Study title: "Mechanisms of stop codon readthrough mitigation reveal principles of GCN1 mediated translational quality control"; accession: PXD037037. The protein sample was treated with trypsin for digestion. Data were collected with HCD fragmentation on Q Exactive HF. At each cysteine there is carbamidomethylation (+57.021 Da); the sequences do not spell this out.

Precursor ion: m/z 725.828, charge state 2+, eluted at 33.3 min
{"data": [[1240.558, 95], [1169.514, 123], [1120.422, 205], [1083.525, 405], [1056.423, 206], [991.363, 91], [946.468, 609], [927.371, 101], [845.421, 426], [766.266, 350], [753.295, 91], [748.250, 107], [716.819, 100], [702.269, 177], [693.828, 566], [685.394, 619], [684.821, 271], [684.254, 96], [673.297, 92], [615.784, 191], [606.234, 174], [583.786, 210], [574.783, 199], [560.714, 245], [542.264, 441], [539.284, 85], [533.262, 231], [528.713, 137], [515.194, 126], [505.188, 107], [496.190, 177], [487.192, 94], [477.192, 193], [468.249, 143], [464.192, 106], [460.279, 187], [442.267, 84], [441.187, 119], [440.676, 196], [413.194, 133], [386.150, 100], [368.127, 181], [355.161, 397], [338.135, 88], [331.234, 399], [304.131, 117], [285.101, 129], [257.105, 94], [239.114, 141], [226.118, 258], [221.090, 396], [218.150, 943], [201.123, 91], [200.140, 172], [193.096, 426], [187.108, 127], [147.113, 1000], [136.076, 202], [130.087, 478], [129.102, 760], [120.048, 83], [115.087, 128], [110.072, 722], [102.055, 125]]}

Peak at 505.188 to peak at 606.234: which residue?
A gap of 101.046 fits threonine (T), residue mass 101.048.

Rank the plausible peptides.
GYM(ox)HTCPQELAK
P(correct): 0.99

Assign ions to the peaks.
y1+ 147.113
y2+ 218.150
y3+ 331.234
y4+ 460.279
y6+ 685.394
y7+ 845.421
y8+ 946.468
y9+ 1083.525
y9++ 542.264
y10++ 615.784
b2+ 221.090
b3+ 368.127
b4+ 505.188
b5+ 606.234
b6+ 766.266
b8++ 496.190
b9+ 1120.422
b9++ 560.714
y1-H2O+ 129.102
y1-NH3+ 130.087
y2-H2O+ 200.140
y2-NH3+ 201.123
y4-H2O+ 442.267
y9-H2O++ 533.262
y10-CH4SO++ 583.786
b3-CH4SO+ 304.131
b4-CH4SO+ 441.187
b6-CH4SO+ 702.269
b6-H2O+ 748.250
b8-H2O++ 487.192
b9-CH4SO+ 1056.423
a2+ 193.096
a4+ 477.192
precursor-CH4SO++ 693.828
precursor-H2O++ 716.819
PQ internal 226.118
HT internal 239.114
M(ox)H-CO internal 257.105
M(ox)H internal 285.101
PQE internal 355.161
M(ox)HT internal 386.150
PQEL internal 468.249
CPQE internal 515.194
PQELA internal 539.284
E immonium 102.055
H immonium 110.072
Y immonium 136.076

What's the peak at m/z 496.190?
m/z 496.190 is identified as b8++, representing the first 8 residues (GYMHTCPQ), charge 2+.